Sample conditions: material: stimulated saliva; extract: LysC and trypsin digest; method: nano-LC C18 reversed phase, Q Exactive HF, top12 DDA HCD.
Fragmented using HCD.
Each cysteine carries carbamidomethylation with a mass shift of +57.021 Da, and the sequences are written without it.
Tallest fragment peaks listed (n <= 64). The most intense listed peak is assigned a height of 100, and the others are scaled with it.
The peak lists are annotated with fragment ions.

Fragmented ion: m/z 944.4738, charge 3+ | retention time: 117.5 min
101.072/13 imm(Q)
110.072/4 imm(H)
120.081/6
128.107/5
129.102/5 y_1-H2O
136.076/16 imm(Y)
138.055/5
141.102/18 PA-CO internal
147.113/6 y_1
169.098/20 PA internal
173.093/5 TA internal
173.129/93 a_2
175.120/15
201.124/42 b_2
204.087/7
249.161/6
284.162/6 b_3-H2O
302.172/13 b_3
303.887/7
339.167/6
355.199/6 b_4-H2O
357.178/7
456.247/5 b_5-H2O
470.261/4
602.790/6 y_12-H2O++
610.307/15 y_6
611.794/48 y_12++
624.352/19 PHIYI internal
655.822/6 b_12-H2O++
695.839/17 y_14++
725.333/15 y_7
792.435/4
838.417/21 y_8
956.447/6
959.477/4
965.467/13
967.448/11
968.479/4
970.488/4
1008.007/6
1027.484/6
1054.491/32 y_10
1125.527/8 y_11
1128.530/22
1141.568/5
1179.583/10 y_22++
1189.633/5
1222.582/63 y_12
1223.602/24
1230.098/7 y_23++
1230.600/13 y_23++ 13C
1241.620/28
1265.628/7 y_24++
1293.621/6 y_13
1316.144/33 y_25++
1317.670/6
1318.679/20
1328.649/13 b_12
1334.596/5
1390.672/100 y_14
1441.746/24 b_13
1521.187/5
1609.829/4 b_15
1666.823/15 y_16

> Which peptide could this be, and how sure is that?
TVTATSEQPHIYIPAPASELDSSSTTK, 99%

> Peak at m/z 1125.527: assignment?
At m/z 1125.527 the ion is y_11, which denotes the last 11 residues (ASELDSSSTTK), charge 1+.

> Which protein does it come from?
Zinc finger protein 185 (ZNF185, O15231), residues 547 to 573.

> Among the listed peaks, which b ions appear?
b2, b3, b12, b13 and b15.

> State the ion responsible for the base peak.
m/z 1390.672 is assigned as y_14, that is, the last 14 residues (PAPASELDSSSTTK), charge 1+.